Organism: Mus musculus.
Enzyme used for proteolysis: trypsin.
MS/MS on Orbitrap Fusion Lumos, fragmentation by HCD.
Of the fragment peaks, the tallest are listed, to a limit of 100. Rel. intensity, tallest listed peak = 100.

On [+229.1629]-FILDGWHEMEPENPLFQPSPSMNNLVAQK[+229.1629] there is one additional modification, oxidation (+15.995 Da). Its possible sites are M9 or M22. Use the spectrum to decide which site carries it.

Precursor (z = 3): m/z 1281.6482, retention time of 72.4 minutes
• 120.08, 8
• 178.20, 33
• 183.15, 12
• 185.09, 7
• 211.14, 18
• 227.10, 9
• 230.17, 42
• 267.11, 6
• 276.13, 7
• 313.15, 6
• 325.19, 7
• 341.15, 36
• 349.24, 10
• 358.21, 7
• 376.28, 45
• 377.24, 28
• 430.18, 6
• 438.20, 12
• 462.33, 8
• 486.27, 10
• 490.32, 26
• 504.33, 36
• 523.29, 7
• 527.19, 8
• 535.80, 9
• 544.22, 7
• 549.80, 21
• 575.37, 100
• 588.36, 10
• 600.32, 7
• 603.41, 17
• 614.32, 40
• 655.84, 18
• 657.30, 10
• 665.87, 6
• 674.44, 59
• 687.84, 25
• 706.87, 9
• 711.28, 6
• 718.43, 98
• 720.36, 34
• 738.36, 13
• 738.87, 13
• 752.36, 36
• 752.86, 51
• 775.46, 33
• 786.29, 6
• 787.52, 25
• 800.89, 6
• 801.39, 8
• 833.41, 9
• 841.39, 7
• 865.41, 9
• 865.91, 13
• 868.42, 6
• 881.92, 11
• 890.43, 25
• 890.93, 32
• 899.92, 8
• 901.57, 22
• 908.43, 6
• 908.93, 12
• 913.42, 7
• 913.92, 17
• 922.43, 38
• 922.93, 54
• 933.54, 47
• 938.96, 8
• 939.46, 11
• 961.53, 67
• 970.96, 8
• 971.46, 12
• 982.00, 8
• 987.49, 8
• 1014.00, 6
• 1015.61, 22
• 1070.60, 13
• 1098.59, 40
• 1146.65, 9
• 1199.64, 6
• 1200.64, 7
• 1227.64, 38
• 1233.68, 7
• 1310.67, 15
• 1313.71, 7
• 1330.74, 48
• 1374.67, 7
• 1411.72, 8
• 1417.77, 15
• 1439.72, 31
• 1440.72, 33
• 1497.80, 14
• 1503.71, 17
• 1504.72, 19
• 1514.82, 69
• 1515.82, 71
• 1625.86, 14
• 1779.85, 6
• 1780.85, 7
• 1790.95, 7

b13^2 at 922.43, y10 at 1330.74 and y12 at 1514.82 will fit M9 but will not fit M22. The modification is placed on M9, which gives [+229.1629]-FILDGWHEM[+15.9949]EPENPLFQPSPSMNNLVAQK[+229.1629].

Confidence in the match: 0.99
Identified fragments:
  120.08 immonium F
  183.15 internal PL-CO
  185.09 internal PS
  211.14 internal PL
  227.10 internal EP
  230.17 whole tag
  267.11 internal HE
  276.13 internal FQ
  313.15 internal QPS
  325.19 internal NPL
  341.15 internal PEN
  349.24 a1
  358.21 internal PLF
  376.28 y1
  377.24 b1
  430.18 internal PSMN
  438.20 internal PENP
  462.33 a2
  486.27 internal PLFQ
  490.32 b2
  504.33 y2
  544.22 internal PSMNN
  549.80 b7^2
  575.37 y3
  603.41 b3
  614.32 b8^2
  657.30 internal PSMNNL
  665.87 y10^2
  674.44 y4
  687.84 b9^2
  718.43 b4
  752.36 b10^2
  752.86 b10^2 M+1
  775.46 b5
  787.52 y5
  800.89 b11^2
  801.39 b11^2 M+1
  865.41 b12^2
  865.91 b12^2 M+1
  901.57 y6
  913.42 b13-H2O^2
  913.92 b13-NH3^2
  922.43 b13^2
  922.93 b13^2 M+1
  933.54 a6
  961.53 b6
  970.96 b14^2
  971.46 b14^2 M+1
  1015.61 y7
  1070.60 a7
  1098.59 b7
  1146.65 y8
  1199.64 a8
  1200.64 a8 M+1
  1227.64 b8
  1233.68 y9
  1310.67 b9-CH4SO
  1313.71 y10-NH3
  1330.74 y10
  1374.67 b9
  1417.77 y11
  1439.72 b10-CH4SO
  1440.72 b10-CH4SO M+1
  1497.80 y12-NH3
  1503.71 b10
  1504.72 b10 M+1
  1514.82 y12
  1515.82 y12 M+1
  1625.86 y13-NH3
  1779.85 b13-CH4SO
  1780.85 b13-CH4SO M+1